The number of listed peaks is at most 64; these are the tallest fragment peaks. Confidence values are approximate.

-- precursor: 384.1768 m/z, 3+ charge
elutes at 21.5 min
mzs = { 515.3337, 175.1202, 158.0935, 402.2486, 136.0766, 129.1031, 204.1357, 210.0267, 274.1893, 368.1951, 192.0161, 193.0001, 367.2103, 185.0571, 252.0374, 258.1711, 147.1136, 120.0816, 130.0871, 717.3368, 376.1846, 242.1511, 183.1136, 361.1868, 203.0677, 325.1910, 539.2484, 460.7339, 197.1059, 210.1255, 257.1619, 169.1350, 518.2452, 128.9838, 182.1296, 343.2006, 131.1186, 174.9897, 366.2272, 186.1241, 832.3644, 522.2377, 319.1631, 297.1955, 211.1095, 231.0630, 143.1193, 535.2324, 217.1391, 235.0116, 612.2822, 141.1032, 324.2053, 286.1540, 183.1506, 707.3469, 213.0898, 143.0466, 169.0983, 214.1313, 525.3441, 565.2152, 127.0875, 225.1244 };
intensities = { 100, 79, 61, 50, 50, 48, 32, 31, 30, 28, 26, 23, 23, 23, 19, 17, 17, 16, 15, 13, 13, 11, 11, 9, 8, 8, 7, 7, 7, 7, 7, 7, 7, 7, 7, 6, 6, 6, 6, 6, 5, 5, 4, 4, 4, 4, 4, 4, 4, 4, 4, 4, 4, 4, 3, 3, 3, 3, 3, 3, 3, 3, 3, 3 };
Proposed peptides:
1. DDGRPAYGDGK (confidence 99%)
Formula: C47H71N15O19 | Mass error: +3.0 ppm | Matched intensity: 25% | Backbone bonds with an ion: 8 of 10 | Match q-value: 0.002
Peak assignments:
mz,ion
136.08,Y immonium
129.10,y1-H2O
204.14,y2
147.11,y1
130.09,y1-NH3
376.18,y4
203.07,a2
539.25,y5
460.73,y9++
518.25,y10++
186.12,y2-H2O
832.36,b8
319.16,y3
231.06,b2
612.28,b6
707.35,y7

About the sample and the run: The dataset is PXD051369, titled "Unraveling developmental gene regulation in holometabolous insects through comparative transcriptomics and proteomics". In terms of species, the sample is from Bombyx mori. Recorded for this sample: material: whole animal; time: egg, freshly laid (white); stage: egg. Protein digestion was performed with trypsin. Instrument = Orbitrap Exploris 480; fragmentation = HCD.